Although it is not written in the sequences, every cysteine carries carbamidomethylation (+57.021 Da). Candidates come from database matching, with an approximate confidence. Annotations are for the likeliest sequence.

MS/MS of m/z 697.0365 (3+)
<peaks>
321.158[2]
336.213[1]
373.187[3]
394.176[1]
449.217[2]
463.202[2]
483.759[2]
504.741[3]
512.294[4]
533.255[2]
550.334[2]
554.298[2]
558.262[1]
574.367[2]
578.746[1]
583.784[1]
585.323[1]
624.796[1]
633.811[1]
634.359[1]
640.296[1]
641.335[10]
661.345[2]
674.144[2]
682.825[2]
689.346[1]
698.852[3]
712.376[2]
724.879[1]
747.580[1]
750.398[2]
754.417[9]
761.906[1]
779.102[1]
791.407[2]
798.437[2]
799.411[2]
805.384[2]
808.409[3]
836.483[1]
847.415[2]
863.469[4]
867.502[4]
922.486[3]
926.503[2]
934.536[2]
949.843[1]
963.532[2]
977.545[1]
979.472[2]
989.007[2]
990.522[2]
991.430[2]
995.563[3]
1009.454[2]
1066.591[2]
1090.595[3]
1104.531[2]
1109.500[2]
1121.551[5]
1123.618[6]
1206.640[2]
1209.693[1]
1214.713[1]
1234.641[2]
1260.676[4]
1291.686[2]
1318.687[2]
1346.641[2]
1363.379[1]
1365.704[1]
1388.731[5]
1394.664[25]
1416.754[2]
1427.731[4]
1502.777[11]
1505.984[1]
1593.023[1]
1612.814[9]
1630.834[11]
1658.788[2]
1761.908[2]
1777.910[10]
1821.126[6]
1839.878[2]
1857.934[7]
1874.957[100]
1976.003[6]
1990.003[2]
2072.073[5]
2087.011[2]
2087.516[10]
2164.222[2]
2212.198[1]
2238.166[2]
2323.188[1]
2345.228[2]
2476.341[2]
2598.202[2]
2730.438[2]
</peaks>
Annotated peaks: 373.187 [int PFQ], 512.294 [y4], 558.262 [int PFQGQ], 641.335 [y5], 724.879 [b14^2], 754.417 [y6], 867.502 [y7], 977.545 [y8-18], 995.563 [y8], 1066.591 [y9], 1123.618 [y10], 1260.676 [y11], 1502.777 [y14], 1612.814 [y15-18], 1630.834 [y15], 1777.910 [b17], 1857.934 [y17-17], 1874.957 [y17], 1976.003 [y18]
Proposed sequence: LTPFQGQGHGAQLLETVHR (firm, 99%)
Modified residues: none; Theoretical neutral mass: 2088.0865 Da; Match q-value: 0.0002; Order taken from the database: P3-F4, G6-G8, T16-V17, H18-R19

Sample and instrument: The analysed material came from Mus musculus. The sample: treatment: proximity-dependent biotinylation of Lima1 interactors; extract: anti-biotin antibody enrichment of biotinylated peptides. Proteolysis was carried out with trypsin. Which instrument? timsTOF Pro. Where isotope peaks gave a fragment's charge, it was converted to its singly charged m/z.